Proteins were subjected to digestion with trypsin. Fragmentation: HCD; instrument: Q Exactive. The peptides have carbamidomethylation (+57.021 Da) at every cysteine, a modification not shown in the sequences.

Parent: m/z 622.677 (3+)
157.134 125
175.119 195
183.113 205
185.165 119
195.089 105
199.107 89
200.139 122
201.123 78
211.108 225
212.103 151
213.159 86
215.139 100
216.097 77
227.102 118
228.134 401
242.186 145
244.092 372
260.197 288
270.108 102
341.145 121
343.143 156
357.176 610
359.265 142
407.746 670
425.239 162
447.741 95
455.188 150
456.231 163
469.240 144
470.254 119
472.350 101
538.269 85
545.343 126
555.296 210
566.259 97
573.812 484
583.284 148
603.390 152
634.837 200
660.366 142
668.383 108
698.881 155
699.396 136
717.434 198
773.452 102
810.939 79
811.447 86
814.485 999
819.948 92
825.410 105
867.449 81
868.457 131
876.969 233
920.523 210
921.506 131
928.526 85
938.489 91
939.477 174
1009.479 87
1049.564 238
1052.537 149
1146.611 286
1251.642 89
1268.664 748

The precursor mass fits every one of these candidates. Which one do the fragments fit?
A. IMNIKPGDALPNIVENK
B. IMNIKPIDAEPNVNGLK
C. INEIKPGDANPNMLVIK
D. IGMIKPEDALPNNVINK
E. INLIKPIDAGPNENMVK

The answer is C.

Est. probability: 99%
Peaks accounted for: y7 814.49 | y12 1268.66 | y7²⁺ 407.75 | b3 357.18 | b2 228.13 | NE internal 244.09 | y2 260.20 | y16²⁺ 876.97 | b2-NH3 211.11 | PNMLV internal 555.30 | y12²⁺ 634.84 | y6 717.43 | PNML internal 456.23 | PNM internal 343.14 | y13²⁺ 698.88 | y5 603.39 | NP internal 212.10 | PGDAN internal 455.19 | b10 1052.54 | y2-H2O 242.19 | y3 359.27 | y16-NH3²⁺ 868.46 | a2 200.14 | PGDA internal 341.15 | LV-CO internal 185.17 | PNMLVI internal 668.38 | PGD internal 270.11 | y4 472.35 | y15²⁺ 819.95 | b9 938.49 | y12-NH3 1251.64 | y15-H2O²⁺ iso1 811.45 | LV internal 213.16 | y8 928.53 | b8 867.45 | y15-H2O²⁺ 810.94 | NE-CO internal 216.10